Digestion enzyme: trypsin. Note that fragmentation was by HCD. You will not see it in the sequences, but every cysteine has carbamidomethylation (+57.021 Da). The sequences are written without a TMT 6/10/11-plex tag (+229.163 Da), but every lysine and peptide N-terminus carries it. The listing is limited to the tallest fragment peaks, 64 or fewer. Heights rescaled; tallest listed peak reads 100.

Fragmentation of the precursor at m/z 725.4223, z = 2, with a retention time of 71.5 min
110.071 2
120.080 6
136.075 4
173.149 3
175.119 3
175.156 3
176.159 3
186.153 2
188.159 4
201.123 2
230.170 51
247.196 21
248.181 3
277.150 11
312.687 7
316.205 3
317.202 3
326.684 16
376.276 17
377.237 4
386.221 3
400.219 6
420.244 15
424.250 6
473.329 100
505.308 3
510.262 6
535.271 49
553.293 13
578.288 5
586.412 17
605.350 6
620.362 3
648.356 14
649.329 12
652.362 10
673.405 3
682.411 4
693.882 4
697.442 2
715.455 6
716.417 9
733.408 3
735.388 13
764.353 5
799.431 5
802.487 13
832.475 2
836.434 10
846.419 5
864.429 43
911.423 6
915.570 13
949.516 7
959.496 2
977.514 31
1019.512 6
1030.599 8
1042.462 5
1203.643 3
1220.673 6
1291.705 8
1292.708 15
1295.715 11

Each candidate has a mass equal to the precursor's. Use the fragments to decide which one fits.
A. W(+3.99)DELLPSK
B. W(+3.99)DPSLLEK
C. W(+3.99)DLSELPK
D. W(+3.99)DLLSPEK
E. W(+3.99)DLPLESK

Answer: C, W(+3.99)DLSELPK. Ion matches (b and y): 5 for A, 5 for B, 13 for C, 7 for D and 7 for E.

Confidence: 90%
What each peak is:
201.123	LS internal
230.170	cleaved tag
376.276	y1
420.244	b1
473.329	y2
535.271	b2
586.412	y3
620.362	a3
648.356	b3
697.442	y4-H2O
715.455	y4
716.417	prec-H2O^2+
735.388	b4
802.487	y5
836.434	a5
846.419	b5-H2O
864.429	b5
915.570	y6
949.516	a6
959.496	b6-H2O
977.514	b6
1030.599	y7